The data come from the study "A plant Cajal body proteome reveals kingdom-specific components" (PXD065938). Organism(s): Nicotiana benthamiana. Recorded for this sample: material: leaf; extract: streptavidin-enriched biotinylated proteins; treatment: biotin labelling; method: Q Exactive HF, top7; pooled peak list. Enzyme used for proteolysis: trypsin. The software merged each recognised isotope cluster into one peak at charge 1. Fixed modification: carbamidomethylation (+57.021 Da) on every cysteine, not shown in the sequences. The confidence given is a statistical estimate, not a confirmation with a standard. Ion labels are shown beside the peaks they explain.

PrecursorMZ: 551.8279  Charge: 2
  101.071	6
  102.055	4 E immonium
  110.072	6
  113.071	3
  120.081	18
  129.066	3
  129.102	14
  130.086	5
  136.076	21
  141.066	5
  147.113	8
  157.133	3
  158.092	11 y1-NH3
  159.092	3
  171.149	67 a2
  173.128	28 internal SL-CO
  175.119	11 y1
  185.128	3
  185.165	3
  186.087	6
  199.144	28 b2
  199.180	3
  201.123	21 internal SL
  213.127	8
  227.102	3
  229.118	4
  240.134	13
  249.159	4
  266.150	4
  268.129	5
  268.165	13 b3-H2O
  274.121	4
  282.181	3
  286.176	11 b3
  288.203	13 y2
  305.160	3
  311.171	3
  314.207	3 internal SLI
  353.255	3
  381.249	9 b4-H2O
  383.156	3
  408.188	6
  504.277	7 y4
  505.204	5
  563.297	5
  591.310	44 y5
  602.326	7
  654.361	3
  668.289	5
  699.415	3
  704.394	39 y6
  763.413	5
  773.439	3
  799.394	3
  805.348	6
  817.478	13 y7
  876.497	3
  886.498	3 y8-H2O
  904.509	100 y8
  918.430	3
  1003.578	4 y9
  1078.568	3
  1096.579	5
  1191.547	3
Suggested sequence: VVSLISSEIR (99%)
Chemical formula: C48H87N13O16
Calculated monoisotopic mass: 1101.6394 Da
Error: +1.7 ppm
Intensity explained: 64%
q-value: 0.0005